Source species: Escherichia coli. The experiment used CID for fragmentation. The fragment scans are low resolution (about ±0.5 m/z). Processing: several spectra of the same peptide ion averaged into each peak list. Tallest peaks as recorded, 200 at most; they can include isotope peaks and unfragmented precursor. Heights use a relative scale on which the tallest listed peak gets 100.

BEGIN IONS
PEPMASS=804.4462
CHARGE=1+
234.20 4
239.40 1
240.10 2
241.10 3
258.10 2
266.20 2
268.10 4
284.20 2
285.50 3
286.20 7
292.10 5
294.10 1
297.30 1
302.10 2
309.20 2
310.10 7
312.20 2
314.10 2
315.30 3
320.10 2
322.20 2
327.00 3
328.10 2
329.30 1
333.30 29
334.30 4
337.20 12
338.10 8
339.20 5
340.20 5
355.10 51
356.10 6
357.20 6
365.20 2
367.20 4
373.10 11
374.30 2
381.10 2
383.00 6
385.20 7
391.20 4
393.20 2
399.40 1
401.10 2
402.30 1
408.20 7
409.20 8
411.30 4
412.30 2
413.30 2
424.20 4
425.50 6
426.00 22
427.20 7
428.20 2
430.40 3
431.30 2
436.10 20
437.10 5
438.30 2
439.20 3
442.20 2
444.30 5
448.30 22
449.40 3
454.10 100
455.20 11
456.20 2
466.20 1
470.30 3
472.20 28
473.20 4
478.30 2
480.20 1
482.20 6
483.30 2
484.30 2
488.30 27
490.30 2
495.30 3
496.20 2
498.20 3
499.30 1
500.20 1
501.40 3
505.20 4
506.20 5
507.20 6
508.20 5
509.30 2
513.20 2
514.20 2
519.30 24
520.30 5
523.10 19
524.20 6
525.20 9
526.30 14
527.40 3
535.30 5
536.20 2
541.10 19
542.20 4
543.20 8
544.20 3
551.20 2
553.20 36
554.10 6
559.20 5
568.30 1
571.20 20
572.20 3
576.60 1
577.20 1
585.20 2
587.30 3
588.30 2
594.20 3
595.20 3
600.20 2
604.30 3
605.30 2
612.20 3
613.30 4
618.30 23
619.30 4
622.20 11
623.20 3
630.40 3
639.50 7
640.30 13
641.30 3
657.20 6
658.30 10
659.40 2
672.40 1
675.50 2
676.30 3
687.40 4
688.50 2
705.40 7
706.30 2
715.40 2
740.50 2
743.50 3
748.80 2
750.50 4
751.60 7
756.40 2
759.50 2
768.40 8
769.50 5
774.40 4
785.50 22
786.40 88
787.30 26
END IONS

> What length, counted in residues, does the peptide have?
8 residues long.

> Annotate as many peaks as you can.
- 333.30: y(3) +VSK
- 448.30: y(4) +D
- 519.30: y(5) +A
- 618.30: y(6) +V
- 472.20: b(5)
- 571.20: b(6) +V
- 658.30: b(7) +S
- 454.10: b(5)-H2O
- 553.20: b(6)-H2O
- 640.30: b(7)-H2O
- 543.20: a(6)
- 786.40: prec-H2O
- 449.40: y(4)+i
- 455.20: b(5)-H2O+i
- 473.20: b(5)+i
- 520.30: y(5)+i
- 554.10: b(6)-H2O+i
- 572.20: b(6)+i
- 619.30: y(6)+i
- 641.30: b(7)-H2O+i
- 659.40: b(7)+i

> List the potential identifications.
VSVADVSK
Est. probability: 99%

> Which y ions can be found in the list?
y3, y4, y5 and y6.

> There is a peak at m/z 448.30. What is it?
Peak m/z 448.30 -> y(4): the last 4 residues (DVSK), charge 1+.

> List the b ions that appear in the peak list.
b5, b6 and b7.

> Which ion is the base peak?
m/z 454.10 is labelled b(5)-H2O, which refers to the first 5 residues (VSVAD), charge 1+ after loss of water.